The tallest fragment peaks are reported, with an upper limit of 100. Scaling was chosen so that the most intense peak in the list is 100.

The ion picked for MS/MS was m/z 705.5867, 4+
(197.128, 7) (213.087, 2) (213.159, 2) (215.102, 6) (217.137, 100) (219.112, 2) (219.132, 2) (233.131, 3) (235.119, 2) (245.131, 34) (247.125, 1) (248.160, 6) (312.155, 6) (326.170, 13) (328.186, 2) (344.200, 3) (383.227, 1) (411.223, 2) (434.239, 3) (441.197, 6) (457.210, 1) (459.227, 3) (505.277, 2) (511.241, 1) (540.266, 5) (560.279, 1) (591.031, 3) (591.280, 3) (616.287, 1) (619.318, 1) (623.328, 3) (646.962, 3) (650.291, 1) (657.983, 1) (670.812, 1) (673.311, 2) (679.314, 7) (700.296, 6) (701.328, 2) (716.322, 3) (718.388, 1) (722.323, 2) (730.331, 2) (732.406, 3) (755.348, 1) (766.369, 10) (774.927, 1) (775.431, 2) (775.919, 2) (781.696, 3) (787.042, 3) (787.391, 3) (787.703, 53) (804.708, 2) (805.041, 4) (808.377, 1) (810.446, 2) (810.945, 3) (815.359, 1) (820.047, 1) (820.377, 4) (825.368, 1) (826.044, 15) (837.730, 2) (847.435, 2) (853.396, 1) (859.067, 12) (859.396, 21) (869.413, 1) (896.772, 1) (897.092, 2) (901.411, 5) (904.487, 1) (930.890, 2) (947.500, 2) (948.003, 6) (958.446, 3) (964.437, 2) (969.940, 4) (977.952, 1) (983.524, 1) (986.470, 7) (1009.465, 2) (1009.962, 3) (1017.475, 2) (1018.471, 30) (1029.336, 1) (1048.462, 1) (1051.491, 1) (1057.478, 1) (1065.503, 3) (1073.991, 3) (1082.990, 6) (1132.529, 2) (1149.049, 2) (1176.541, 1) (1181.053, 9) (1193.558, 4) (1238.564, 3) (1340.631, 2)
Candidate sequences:
#1 MIVDPVEPHGEM(+15.99)KFQW(+31.99)DLNAWTK [fairly confident]
Modifications: oxidation on M12 and dioxidation on W16
Matched intensity: 78%
Backbone bonds with an ion: 19 of 22
Marked peaks: 197.128 internal PV, 213.087 internal DP, 213.159 internal IV, 215.102 internal VD, 217.137 a2, 235.119 internal PH, 245.131 b2, 248.160 y2, 312.155 internal VDP, 326.170 internal PVE, 328.186 internal IVD, 344.200 b3, 411.223 internal VDPV, 434.239 y3, 441.197 internal DPVE, 459.227 b4, 505.277 y4, 560.279 internal PVEPH, 619.318 y5, 646.962 y15^3+, 670.812 y10^2+, 679.314 y16^3+, 701.328 p-NH3^4+, 722.323 y17^3+, 732.406 y6, 755.348 y18^3+, 787.703 y19^3+, 808.377 y12^2+, 826.044 y20^3+, 847.435 y7, 859.067 y21^3+, 859.396 y21^3+ iso1, 869.413 y14-CH4SO^2+, 896.772 y22^3+, 901.411 y14^2+, 969.940 y15^2+, 977.952 b16-H2O^2+, 986.470 y16-CH4SO^2+, 1009.465 y16-H2O^2+, 1009.962 y16-NH3^2+, 1018.471 y16^2+, 1048.462 y8-NH3, 1065.503 y8, 1073.991 y17-H2O^2+, 1082.990 y17^2+, 1132.529 y18^2+, 1149.049 y19-CH4SO^2+, 1176.541 y9-NH3, 1181.053 y19^2+, 1193.558 y9, 1238.564 y20^2+, 1340.631 y10

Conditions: The sample under study is from Homo sapiens. Sample conditions: strain: HEK293T; material: cells; genotype: FLAG-KAP1 overexpression. Proteins were cut into peptides with trypsin. Acquisition: HCD on Q Exactive.